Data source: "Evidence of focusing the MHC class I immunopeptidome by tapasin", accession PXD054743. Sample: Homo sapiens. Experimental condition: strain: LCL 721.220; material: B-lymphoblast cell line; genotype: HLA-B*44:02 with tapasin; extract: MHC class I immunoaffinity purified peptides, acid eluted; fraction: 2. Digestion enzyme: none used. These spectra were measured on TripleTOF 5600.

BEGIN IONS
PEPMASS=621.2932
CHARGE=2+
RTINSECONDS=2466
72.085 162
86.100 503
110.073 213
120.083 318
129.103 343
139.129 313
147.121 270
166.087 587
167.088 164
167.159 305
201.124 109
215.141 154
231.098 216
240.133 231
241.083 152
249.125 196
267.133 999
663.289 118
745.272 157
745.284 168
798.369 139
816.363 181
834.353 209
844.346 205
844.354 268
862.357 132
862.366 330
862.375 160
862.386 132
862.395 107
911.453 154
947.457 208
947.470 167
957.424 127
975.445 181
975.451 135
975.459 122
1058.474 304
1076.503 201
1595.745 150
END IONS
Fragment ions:
y1 +F: 166.087
y2 +T: 267.133
b7: 862.375
b8 +I: 975.459
b9 +T: 1076.503
y2-18: 249.125
b2-18: 241.083
b7-18: 844.354
a2: 231.098
a8: 947.470
imm. F: 120.083
Proposed peptides:
#1 EENM[Oxidation]RSVITF - 90%
Mass error: -3.2 ppm | Intensity explained: 36% | Cleavages seen: 3 of 9 | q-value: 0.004 | Protein: Sortilin-related receptor (SORL1, Q92673)